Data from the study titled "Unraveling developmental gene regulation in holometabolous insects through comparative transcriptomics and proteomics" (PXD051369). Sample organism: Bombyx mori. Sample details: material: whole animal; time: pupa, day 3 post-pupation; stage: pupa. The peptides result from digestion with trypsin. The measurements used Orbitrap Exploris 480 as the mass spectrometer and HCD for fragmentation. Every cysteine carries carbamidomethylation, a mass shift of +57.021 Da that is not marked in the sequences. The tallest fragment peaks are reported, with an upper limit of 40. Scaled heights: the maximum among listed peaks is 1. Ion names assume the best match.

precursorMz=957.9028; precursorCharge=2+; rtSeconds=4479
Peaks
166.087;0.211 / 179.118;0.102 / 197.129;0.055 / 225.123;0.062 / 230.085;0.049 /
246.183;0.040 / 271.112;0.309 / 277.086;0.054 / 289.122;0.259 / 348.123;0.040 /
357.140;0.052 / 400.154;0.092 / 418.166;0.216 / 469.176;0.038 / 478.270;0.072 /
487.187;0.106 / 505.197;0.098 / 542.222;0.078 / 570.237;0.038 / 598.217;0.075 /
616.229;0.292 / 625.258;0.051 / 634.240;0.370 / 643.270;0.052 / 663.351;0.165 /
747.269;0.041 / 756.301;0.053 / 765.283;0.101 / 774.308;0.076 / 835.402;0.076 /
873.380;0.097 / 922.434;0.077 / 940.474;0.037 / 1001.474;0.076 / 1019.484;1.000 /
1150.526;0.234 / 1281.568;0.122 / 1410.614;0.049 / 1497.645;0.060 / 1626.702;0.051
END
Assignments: y2+ +VK (246.183), y4+ +TM (478.270), y6+ +GQ (663.351), y8+ +GD (835.402), y9+ +S (922.434), y10+ +P (1019.484), y11+ +M (1150.526), y12+ +M (1281.568), y13+ +E (1410.614), y14+ +S (1497.645), b2+ +[Acetyl]-VM[Oxidation] (289.122), b3+ +E (418.166), b4+ +S (505.197), b5+ +E (634.240), b6+ +M (765.283), y10-H2O+ (1001.474), b2-CH4SO+ (225.123), b2-H2O+ (271.112), b3-H2O+ (400.154), b4-H2O+ (487.187), b5-H2O+ (616.229), b6-H2O+ (747.269), int. M[Oxidation]E (277.086), int. SEM (348.123), int. PSGD (357.140), int. PSGDGQ (542.222)
Potential peptides: {"[Acetyl]-VM[Oxidation]ESEMMPSGDGQTMVK": "strong"}
Mods: acetylation on the N-terminus and oxidation on M2
Chemical formula: C76H127N19O30S4
Mass error: +1.6 ppm
Intensity explained: 81%
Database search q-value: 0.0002
Order not shown by the fragments: V1-M2, G10-D11, G12-Q13, T14-M15, V16-K17